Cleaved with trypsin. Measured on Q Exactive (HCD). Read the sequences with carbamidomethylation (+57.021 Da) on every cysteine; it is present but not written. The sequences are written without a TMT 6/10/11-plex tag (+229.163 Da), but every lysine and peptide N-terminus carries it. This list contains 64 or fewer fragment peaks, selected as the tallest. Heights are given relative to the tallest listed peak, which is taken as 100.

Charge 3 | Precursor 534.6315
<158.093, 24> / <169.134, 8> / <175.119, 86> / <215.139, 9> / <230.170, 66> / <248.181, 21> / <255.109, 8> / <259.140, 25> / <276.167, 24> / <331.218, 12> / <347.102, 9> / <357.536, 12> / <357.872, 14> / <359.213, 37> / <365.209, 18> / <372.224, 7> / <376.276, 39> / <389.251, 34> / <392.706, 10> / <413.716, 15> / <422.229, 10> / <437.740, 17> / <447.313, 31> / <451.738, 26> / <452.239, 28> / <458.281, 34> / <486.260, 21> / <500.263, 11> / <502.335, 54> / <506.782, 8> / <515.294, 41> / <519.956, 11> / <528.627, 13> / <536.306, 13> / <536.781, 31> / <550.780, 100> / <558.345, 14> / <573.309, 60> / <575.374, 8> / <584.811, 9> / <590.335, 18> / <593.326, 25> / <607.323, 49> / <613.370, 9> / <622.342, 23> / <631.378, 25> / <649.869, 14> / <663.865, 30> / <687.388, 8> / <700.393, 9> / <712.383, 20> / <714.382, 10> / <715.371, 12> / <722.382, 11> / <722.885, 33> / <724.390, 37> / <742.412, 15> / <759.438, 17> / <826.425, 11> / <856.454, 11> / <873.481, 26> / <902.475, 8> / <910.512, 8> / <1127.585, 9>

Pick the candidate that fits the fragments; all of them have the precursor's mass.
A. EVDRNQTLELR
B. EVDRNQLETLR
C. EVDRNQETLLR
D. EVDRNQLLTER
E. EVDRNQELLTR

E (EVDRNQELLTR). Series b and y, matched ions: 15 for A, 15 for B, 15 for C, 14 for D and 19 for E.

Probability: 99%
Peak assignments:
| m/z | ion |
|---|---|
| 158.09 | y1-NH3 |
| 175.12 | y1 |
| 215.14 | int. LT |
| 230.17 | whole tag |
| 259.14 | y2-NH3 |
| 276.17 | y2 |
| 331.22 | a1 |
| 359.21 | b1 |
| 365.21 | b4²⁺ |
| 372.22 | y3-NH3 |
| 389.25 | y3 |
| 413.72 | b5-NH3²⁺ |
| 422.23 | b5²⁺ |
| 458.28 | b2 |
| 486.26 | b6²⁺ |
| 502.34 | y4 |
| 506.78 | y8-NH3²⁺ |
| 515.29 | y8²⁺ |
| 528.63 | precursor-H2O³⁺ |
| 550.78 | b7²⁺ |
| 573.31 | b3 |
| 607.32 | b8²⁺ |
| 613.37 | y5-H2O |
| 622.34 | y10²⁺ |
| 631.38 | y5 |
| 663.87 | b9²⁺ |
| 712.38 | b4-NH3 |
| 714.38 | b10²⁺ |
| 742.41 | y6-NH3 |
| 759.44 | y6 |
| 826.43 | b5-NH3 |
| 856.45 | y7-NH3 |
| 873.48 | y7 |
| 1127.59 | y9-NH3 |